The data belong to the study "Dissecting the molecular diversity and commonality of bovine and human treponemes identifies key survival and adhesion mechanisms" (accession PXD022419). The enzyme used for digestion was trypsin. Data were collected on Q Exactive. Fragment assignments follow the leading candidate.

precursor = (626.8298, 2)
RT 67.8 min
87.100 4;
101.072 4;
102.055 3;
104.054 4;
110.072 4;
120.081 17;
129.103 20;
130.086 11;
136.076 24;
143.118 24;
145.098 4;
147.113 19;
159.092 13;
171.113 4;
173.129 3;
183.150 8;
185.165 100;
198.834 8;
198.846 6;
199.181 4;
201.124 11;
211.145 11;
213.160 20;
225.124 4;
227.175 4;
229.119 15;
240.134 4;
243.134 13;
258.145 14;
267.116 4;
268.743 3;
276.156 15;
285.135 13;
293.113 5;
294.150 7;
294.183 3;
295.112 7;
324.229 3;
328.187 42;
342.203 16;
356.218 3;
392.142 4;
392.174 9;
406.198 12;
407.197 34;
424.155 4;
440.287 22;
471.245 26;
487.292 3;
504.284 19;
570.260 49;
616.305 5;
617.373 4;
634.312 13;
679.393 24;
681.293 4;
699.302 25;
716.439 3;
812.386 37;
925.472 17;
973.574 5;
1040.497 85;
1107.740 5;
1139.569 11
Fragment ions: {"y1+": 147.113, "y2+": 276.156, "y3+": 407.197, "y4+": 570.260, "y5+": 699.302, "y6+": 812.386, "y7+": 925.472, "y8+": 1040.497, "y9+": 1139.569, "b2+": 213.160, "b3+": 328.187, "y1-H2O+": 129.103, "y1-NH3+": 130.086, "y2-H2O+": 258.145, "y5-H2O+": 681.293, "a2+": 185.165, "int(LL-CO)": 199.181, "int(DL-CO)": 201.124, "int(LE-H2O)": 225.124, "int(LL)": 227.175, "int(DL)": 229.119, "int(LE)": 243.134, "int(YM-CO)": 267.116, "int(EY)": 293.113, "int(YM)": 295.112, "int(DLL)": 342.203, "int(LLE)": 356.218, "int(LEY)": 406.198, "int(EYM)": 424.155, "int(DLLE)": 471.245, "Imm-E": 102.055, "Imm-M": 104.054, "Imm-Y": 136.076}
Assignment: IVDLLEYMEK
Match confidence: 99%
Alternative assignments: n/a
Formula: C57H93N11O18S | Theoretical neutral mass: 1251.6421 Da | Precursor error: +2.4 ppm | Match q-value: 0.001 | From protein: Urocanate hydratase (hutU, A0A0B7GRK8) | Cleavage: one end was not made by the enzyme